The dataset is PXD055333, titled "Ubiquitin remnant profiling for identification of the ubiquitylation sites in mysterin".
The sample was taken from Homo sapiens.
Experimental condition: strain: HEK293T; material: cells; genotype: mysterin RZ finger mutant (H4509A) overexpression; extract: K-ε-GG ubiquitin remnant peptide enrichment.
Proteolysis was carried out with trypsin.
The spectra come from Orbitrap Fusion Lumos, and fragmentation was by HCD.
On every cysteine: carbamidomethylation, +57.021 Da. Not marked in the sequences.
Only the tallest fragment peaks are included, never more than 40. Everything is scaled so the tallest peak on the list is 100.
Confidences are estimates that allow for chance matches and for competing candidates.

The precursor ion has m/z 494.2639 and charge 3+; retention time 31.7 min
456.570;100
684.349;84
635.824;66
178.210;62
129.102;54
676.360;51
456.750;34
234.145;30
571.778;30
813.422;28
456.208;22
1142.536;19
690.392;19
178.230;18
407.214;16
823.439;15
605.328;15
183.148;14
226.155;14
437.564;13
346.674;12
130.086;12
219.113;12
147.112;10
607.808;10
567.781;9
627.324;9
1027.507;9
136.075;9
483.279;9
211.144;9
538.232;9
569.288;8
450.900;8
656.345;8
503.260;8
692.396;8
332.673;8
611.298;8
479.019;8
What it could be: {"LPKDDVHAK[+114.0429]ESK": "firm, 99%"}
Chemical formula: C63H105N19O22
Calculated mass: 1479.7682 Da
Precursor mass error: +1.2 ppm
Source protein: DNA-dependent protein kinase catalytic subunit (PRKDC, P78527)
Residues: 1884-1895
Marked peaks:
y1-18: 129.102
y1-17: 130.086
y1: 147.112
a2: 183.148
b2: 211.144
int(PK): 226.155
y2: 234.145
y6^2+: 407.214
int(PKDD): 456.208
y11^3+: 456.570
y7^2+: 456.750
b5: 569.288
y9^2+: 571.778
y4: 605.328
y10^2+: 635.824
y5: 676.360
y11^2+: 684.349
y6: 813.422
y8: 1027.507
y9: 1142.536